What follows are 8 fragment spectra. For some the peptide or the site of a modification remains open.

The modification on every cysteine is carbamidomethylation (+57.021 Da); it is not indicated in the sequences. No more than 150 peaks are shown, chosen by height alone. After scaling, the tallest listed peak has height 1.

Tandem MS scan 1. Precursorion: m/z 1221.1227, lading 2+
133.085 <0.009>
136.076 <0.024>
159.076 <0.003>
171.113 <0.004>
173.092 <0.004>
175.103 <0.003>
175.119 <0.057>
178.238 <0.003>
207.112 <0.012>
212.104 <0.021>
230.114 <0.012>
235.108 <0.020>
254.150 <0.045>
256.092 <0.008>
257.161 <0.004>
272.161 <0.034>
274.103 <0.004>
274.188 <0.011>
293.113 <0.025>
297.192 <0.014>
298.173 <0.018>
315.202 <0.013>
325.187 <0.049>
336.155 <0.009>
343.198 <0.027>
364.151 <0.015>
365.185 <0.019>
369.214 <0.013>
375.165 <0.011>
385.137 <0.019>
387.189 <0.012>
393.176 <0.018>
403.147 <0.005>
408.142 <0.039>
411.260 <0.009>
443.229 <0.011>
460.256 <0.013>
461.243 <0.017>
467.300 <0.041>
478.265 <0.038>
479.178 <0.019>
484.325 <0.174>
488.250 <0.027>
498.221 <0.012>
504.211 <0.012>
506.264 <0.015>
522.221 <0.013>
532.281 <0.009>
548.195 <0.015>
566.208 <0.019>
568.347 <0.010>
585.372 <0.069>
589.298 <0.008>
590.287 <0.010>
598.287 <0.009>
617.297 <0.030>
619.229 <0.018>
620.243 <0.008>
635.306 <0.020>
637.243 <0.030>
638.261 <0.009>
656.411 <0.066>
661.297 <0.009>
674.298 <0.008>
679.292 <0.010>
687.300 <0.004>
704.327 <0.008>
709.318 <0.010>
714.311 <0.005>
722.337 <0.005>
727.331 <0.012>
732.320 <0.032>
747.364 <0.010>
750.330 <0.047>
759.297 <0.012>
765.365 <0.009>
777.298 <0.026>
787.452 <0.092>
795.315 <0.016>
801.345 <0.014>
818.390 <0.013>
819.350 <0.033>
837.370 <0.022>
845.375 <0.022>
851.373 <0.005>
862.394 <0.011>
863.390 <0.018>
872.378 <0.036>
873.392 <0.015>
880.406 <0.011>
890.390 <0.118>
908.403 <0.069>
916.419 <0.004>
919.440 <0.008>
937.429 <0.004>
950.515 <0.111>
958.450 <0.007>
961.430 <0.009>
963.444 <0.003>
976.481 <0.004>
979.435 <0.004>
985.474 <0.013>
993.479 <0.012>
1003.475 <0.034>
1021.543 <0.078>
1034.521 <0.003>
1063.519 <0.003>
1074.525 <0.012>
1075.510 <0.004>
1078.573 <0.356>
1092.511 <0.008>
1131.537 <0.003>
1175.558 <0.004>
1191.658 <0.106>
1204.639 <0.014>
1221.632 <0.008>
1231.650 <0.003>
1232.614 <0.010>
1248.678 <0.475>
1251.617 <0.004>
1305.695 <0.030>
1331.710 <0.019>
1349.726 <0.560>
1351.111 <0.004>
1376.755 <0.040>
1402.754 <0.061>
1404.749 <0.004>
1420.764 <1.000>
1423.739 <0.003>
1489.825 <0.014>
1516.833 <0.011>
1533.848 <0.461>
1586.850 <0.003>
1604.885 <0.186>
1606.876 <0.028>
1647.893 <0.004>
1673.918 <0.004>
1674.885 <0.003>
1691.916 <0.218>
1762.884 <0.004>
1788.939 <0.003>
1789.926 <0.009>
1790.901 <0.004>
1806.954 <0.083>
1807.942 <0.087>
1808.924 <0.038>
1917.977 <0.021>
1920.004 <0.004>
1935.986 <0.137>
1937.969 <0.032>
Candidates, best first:
1. LGTAYEDSAIATGLGAYMATPLVR	very strong, 99%
Theoretical neutral mass: 2440.2308 Da; Matched intensity: 84%; Bonds covered: 21 of 23
What each peak is:
175.119	y1 +R
274.188	y2 +V
484.325	y4 +PL
585.372	y5 +T
656.411	y6 +A
787.452	y7 +M
950.515	y8 +Y
1021.543	y9 +A
1078.573	y10 +G
1191.658	y11 +L
1248.678	y12 +G
1349.726	y13 +T
1420.764	y14 +A
1533.848	y15 +I
1604.885	y16 +A
1691.916	y17 +S
1806.954	y18 +D
1935.986	y19 +E
171.113	b2 +LG
272.161	b3 +T
343.198	b4 +A
506.264	b5 +Y
635.306	b6 +E
750.330	b7 +D
837.370	b8 +S
908.403	b9 +A
257.161	y2-NH3
467.300	y4-NH3
568.347	y5-NH3
1231.650	y12-NH3
1331.710	y13-H2O
1402.754	y14-H2O
1516.833	y15-NH3
1673.918	y17-H2O
1674.885	y17-NH3
1788.939	y18-H2O
1789.926	y18-NH3
1917.977	y19-H2O
254.150	b3-H2O
325.187	b4-H2O
488.250	b5-H2O
617.297	b6-H2O
732.320	b7-H2O
819.350	b8-H2O
890.390	b9-H2O
1003.475	b10-H2O
1175.558	b12-H2O
315.202	a4
478.265	a5
722.337	a7
880.406	a9
159.076	int(GT)
173.092	int(TA)
207.112	int(AY-CO)
212.104	int(GTA-H2O)
230.114	int(GTA)
235.108	int(AY)
256.092	int(DSA-H2O)
274.103	int(DSA)
293.113	int(YE)
336.155	int(TAY)
364.151	int(AYE)
387.189	int(DSAI)
393.176	int(GTAY)
403.147	int(EDSA)
408.142	int(YED)
411.260	int(TPLV)
479.178	int(AYED)
136.076	Imm-Y

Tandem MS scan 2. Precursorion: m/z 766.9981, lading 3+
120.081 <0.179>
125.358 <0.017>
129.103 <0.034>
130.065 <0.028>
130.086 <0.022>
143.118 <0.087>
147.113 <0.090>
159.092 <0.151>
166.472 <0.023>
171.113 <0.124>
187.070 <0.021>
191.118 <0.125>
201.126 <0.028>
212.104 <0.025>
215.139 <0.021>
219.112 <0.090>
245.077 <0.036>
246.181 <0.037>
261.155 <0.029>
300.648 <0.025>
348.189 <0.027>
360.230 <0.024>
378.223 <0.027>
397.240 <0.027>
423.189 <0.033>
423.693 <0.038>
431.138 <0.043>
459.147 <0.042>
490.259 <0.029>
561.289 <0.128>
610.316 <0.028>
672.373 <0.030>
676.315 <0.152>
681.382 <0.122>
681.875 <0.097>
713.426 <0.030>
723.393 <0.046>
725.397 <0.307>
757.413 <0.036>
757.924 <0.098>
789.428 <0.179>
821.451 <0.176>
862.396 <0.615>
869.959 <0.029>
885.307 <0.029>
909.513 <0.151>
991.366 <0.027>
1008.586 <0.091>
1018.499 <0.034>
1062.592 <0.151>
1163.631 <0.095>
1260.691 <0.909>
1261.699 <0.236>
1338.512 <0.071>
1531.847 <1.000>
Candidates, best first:
1. AFFM(ox)MHDVDGNGVWDADEVK	weak, 50%
2. AFFMM(ox)HDVDGNGVWDADEVK	weak, 40%
The fragments leave the site open.
What each peak is (top candidate):
147.113	y1 +K
246.181	y2 +V
490.259	y4 +DE
561.289	y5 +A
676.315	y6 +D
862.396	y7 +W
1018.499	y9 +GV
219.112	b2 +AF
1338.512	b12
129.103	y1-H2O
130.086	y1-NH3
423.189	y7-NH3²⁺
191.118	a2
120.081	Imm-F
159.092	Imm-W

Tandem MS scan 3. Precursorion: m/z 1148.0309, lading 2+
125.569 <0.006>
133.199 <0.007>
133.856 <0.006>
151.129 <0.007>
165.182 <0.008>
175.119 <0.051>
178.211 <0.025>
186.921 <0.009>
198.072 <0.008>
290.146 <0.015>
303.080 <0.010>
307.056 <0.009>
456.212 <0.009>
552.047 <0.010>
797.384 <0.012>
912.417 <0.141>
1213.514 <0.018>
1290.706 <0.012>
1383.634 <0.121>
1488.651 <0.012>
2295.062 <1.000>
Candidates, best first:
1. (pyro)-QLPFRGDDGIFEEEFIEDR	strong, 90%
Theoretical neutral mass: 2294.0491 Da; Matched intensity: 24%; Bonds covered: 5 of 18
What each peak is:
175.119	y1 +R
290.146	y2 +D
1213.514	y9
1383.634	y11 +GI
797.384	b7
912.417	b8 +D

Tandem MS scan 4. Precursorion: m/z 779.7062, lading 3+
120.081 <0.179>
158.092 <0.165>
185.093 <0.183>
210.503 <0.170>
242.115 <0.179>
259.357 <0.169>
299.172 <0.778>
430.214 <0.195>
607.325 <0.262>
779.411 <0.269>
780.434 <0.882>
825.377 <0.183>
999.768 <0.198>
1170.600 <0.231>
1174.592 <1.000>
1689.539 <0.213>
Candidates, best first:
1. NALMVLNEM(ox)MPNEQVANQFK	very weak, 30%
2. NALMVLNEMM(ox)PNEQVANQFK	very weak, 25%
The fragments leave the site open.
What each peak is (top candidate):
607.325	y5
1174.592	y10
299.172	b3 +NAL
430.214	b4 +M
158.092	a2
120.081	Imm-F

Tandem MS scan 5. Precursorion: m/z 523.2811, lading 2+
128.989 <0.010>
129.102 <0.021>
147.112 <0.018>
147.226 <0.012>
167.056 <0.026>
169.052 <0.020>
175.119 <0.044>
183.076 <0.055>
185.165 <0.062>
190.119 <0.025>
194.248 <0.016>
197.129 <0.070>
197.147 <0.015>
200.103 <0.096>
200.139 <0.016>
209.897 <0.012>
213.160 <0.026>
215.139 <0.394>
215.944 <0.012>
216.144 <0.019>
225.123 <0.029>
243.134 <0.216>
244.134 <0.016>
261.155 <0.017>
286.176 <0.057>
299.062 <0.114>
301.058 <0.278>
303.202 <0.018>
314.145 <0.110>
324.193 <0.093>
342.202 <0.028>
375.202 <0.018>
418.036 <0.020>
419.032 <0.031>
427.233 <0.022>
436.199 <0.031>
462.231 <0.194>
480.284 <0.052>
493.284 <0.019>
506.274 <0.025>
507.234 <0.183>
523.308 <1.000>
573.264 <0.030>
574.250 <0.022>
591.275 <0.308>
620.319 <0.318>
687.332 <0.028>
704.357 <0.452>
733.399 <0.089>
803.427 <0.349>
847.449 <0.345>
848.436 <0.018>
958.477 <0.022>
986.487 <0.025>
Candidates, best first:
1. EIVLESNNK	very strong, 99%
Theoretical neutral mass: 1044.5451 Da; Matched intensity: 42%; Bonds covered: 7 of 8
What each peak is:
147.112	y1 +K
261.155	y2 +N
375.202	y3 +N
462.231	y4 +S
591.275	y5 +E
704.357	y6 +L
803.427	y7 +V
243.134	b2 +EI
342.202	b3 +V
129.102	y1-H2O
244.134	y2-NH3
573.264	y5-H2O
574.250	y5-NH3
687.332	y6-NH3
225.123	b2-H2O
324.193	b3-H2O
215.139	a2
185.165	int(IV-CO)
213.160	int(IV)
216.144	a2+i

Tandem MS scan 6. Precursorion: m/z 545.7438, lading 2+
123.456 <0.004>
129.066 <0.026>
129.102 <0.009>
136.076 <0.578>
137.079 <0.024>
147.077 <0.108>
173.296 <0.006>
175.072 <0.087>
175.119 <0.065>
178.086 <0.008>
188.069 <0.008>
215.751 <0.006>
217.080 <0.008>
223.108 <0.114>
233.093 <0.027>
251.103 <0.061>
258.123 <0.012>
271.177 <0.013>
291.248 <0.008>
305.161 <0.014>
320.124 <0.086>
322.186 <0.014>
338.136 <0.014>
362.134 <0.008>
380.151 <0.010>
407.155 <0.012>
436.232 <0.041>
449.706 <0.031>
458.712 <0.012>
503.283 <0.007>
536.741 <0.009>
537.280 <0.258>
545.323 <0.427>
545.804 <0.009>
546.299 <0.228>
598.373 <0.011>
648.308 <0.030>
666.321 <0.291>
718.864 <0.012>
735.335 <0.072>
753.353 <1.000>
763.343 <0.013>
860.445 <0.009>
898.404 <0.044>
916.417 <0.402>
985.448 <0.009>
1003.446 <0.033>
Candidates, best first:
1. SSYSETNFR	very strong, 99%
Theoretical neutral mass: 1089.4727 Da; Matched intensity: 78%; Bonds covered: 8 of 8
What each peak is:
175.119	y1 +R
322.186	y2 +F
436.232	y3 +N
537.280	y4 +T
666.321	y5 +E
753.353	y6 +S
916.417	y7 +Y
458.712	y7²⁺
1003.446	y8 +S
175.072	b2 +SS
338.136	b3 +Y
305.161	y2-NH3
648.308	y5-H2O
898.404	y7-H2O
449.706	y7-H2O²⁺
320.124	b3-H2O
407.155	b4-H2O
147.077	a2
536.741	precursor-H2O²⁺
223.108	int(SY-CO)
233.093	int(SY-H2O)
251.103	int(SY)
136.076	Imm-Y
137.079	Imm-Y+i

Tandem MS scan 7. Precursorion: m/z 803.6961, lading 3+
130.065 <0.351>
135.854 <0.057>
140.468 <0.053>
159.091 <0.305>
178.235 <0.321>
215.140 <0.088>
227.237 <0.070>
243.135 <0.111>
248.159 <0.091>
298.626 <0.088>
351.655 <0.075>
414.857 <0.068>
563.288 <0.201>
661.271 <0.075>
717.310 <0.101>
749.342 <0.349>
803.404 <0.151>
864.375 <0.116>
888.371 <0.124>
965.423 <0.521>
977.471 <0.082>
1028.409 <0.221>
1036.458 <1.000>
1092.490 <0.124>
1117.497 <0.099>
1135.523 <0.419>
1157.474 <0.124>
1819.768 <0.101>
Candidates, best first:
1. LESEQDDAWTVVATDADWETK	strong, 90%
Theoretical neutral mass: 2408.0656 Da; Matched intensity: 66%; Bonds covered: 9 of 20
What each peak is:
248.159	y2 +TK
563.288	y4 +WE
749.342	y6 +AD
864.375	y7 +D
965.423	y8 +T
1036.458	y9 +A
1135.523	y10 +V
243.135	b2 +LE
888.371	b8
661.271	y5-NH3
1117.497	y10-H2O
1157.474	b10-H2O
215.140	a2
159.091	Imm-W

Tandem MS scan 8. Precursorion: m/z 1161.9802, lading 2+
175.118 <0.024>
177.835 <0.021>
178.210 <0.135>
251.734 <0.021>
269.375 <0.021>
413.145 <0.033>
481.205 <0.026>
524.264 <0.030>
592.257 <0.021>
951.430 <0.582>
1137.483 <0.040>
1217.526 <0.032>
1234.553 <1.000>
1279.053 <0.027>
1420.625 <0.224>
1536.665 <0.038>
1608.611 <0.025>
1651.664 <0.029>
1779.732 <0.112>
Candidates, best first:
1. DGGNSIEDDWPGEPSNEYWR	strong, 90%
Theoretical neutral mass: 2321.9461 Da; Matched intensity: 85%; Bonds covered: 7 of 19
What each peak is:
175.118	y1 +R
524.264	y3 +YW
951.430	y7
1137.483	y9 +GE
1234.553	y10 +P
1420.625	y11 +W
1779.732	y14 +EDD
1217.526	y10-NH3
413.145	b5-H2O

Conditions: The study covers Spodoptera frugiperda and Trichoplusia ni. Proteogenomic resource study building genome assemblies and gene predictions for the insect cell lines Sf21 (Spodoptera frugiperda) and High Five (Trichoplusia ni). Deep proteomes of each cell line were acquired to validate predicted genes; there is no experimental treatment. Digested with trypsin. The peak lists were processed by MaxQuant, which moves fragments of known charge to their 1+ m/z.